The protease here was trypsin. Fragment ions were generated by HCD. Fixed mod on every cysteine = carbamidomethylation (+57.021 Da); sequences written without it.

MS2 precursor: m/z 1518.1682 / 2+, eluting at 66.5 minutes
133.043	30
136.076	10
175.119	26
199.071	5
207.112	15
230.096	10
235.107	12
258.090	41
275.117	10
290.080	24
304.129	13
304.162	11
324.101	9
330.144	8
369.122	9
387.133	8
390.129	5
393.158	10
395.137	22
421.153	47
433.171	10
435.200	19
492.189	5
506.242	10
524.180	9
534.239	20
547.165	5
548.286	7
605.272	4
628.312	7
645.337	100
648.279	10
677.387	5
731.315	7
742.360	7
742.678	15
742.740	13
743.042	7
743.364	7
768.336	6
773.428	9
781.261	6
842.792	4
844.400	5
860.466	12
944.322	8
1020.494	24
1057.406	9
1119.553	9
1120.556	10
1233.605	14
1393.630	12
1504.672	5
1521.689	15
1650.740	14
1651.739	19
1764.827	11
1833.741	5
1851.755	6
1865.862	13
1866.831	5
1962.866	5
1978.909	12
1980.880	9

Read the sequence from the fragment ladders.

The precursor, m/z 1518.1682 with charge state 2+, has neutral mass 3034.322 Da.

y ladder (C-terminus first), start = water + proton (19.018):
y1 175.119: +156.101 = R
y2 304.162: +129.043 = E
y3 435.200: +131.038 = M
y4 548.286: +113.086 = L/I
y5 645.337: +97.051 = P
y6 773.428: +128.091 = K
y7 860.466: +87.038 = S
y8 1020.494: +160.028 = C(+57.02)
y9 1119.553: +99.059 = V
y10 1233.605: +114.052 = N
y11 1393.630: +160.025 = C(+57.02)
y12 1521.689: +128.059 = Q
y13 1650.740: +129.051 = E
y(n) 1978.909: +328.169 = a gap that this step does not resolve
Whole peptide (MH+) minus the last y ion: 1056.42 = a gap that this step does not resolve

From the N-terminus, the b series, with one proton (1.007) as its origin:
b2 235.107: +234.100 = a gap that may be A + Y, or F + S, or H + P (this step gives no order)
b3 395.137: +160.030 = C(+57.02)
b4 524.180: +129.043 = E
b6 781.261: +257.081 = a gap that may be C(+57.02) + P (this step gives no order)
b7 944.322: +163.061 = Y
b8 1057.406: +113.084 = L/I

Putting the steps together: [234.100]CE[257.081]YL[328.169]EQCNVCSKPLMER. This is not a full sequence. Read L as L or I.

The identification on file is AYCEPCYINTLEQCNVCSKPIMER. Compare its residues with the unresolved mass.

234.100 Da is AY, whose residues add up to 234.100.
257.081 Da is PC[Carbamidomethyl], whose residues add up to 257.083.
328.169 Da is NTL, whose residues add up to 328.175.
The whole peptide comes to 3034.312 Da, against 3034.322 measured.

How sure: confident
What each peak is: 645.34 is y5; 421.15 is internal PCY; 258.09 is internal PC; 133.04 is Imm-C(cam); 175.12 is y1; 290.08 is internal CE; 1020.49 is y8; 395.14 is b3; 534.24 is internal PCYI; 1651.74 is y13 isotope; 435.20 is y3; 1521.69 is y12; 207.11 is a2; 1233.61 is y10; 1650.74 is y13; 1978.91 is y16; 860.47 is y7; 1393.63 is y11; 235.11 is b2; 304.16 is y2; 136.08 is Imm-Y; 1120.56 is y9 isotope; 230.10 is internal PC-CO; 648.28 is internal PCYIN; 369.12 is internal CEP-H2O; 773.43 is y6; 1119.55 is y9; 524.18 is b4; 1057.41 is b8; 324.10 is internal YC; 944.32 is b7; 387.13 is internal CEP; 548.29 is y4; 628.31 is y5-NH3; 781.26 is b6; 547.17 is internal CEPC; 1504.67 is y12-NH3